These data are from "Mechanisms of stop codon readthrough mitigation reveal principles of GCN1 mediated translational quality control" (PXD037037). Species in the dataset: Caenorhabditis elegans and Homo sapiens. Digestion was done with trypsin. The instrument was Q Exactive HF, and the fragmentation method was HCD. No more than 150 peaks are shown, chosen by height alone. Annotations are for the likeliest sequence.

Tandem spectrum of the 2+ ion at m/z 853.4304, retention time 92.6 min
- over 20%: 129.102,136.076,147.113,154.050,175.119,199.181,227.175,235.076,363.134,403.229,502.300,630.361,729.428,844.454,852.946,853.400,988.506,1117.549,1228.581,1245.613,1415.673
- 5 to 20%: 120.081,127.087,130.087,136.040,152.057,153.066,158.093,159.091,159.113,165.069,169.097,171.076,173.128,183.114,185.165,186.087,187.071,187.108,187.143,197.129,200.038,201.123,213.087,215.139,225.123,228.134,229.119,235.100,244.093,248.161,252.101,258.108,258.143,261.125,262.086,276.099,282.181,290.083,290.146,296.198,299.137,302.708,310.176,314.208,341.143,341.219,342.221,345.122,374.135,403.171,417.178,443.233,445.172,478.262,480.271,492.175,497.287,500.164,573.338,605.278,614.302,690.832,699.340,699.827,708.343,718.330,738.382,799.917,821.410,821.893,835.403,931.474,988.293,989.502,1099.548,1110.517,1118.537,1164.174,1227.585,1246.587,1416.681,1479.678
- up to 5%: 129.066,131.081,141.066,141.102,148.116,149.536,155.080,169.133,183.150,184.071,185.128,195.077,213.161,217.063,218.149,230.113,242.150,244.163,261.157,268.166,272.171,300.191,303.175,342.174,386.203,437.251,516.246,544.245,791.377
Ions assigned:
175.119: y1 +R
290.146: y2 +D
403.229: y3 +L
502.300: y4 +V
573.338: y5 +A
630.361: y6 +G
729.428: y7 +V
844.454: y8 +D
988.506: y10 +GS
1117.549: y11 +E
1245.613: y12 +Q
1479.678: y14 +SM[Oxidation]
227.175: b2 +II
314.208: b3 +S
158.093: y1-NH3
386.203: y3-NH3
1099.548: y11-H2O
1228.581: y12-NH3
614.302: y12-H2O 2+
1415.673: y14-CH4SO
296.198: b3-H2O
443.233: b4-H2O
199.181: a2
129.066: int GA
173.128: int IS-CO
183.114: int IS-H2O
185.165: int VL-CO
187.071: int EG
201.123: int IS
213.161: int VL
217.063: int SM[Oxidation]-H2O
228.134: int VGA
229.119: int LD
230.113: int QE-CO
235.076: int SM[Oxidation]
258.108: int QE
341.219: int GAVL
345.122: int SM[Oxidation]Q-H2O
363.134: int SM[Oxidation]Q
492.175: int SM[Oxidation]QE
342.221: int GAVL 13C
989.502: y10 13C
1416.681: y14-CH4SO 13C
Match: IISM[Oxidation]QEGSDVGAVLDR [99%]
Mods: oxidation on M4
Elemental formula: C70H120N20O27S
Mass error: +6.4 ppm
Intensity explained: 53%
Cleavages seen: 13 of 15
Stretches of unproven order: G7-S8